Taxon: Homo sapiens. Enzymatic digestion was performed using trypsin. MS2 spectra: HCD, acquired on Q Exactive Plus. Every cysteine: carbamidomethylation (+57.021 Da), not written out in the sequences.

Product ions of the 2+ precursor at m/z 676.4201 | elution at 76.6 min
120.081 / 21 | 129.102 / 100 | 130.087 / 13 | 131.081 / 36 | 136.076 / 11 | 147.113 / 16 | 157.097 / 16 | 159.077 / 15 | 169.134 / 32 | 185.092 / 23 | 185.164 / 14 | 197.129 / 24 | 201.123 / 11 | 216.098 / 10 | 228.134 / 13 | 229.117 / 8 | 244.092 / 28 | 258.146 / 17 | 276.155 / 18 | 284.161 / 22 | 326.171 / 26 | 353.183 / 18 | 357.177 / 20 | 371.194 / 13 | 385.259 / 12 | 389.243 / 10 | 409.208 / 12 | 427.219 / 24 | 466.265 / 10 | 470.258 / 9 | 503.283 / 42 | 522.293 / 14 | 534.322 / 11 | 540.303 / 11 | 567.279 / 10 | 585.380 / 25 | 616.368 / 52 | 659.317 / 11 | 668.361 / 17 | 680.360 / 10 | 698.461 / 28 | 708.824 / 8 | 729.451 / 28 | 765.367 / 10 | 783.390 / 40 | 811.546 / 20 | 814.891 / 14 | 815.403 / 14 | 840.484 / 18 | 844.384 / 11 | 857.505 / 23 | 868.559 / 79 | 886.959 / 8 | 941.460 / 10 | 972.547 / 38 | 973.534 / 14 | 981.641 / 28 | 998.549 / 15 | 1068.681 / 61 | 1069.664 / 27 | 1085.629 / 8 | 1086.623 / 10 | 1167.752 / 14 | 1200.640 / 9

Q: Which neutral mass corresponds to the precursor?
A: Computed: 1350.826 Da. Method: (m/z − 1.00728) × 2.

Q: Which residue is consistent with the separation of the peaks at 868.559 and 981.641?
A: Gap 113.082: leucine or isoleucine (L/I), residue mass 113.084.

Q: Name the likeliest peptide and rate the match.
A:
* SPVSLGLLSLPLR [almost certain]

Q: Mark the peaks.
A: {"a2": 157.097, "b2": 185.092, "internal SLG": 258.146, "b3": 284.161, "b4-H2O": 353.183, "b4": 371.194, "y3": 385.259, "b5-H2O": 466.265, "y5": 585.380, "y6": 698.461, "y7": 811.546, "y8": 868.559, "y9": 981.641, "y10": 1068.681, "y11": 1167.752}

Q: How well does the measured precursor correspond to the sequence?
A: Using the theoretical m/z of 676.4190, one obtains an error of +1.6 ppm.

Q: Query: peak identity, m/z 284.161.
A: m/z 284.161 is identified as b3, representing the first 3 residues (SPV), charge 1+.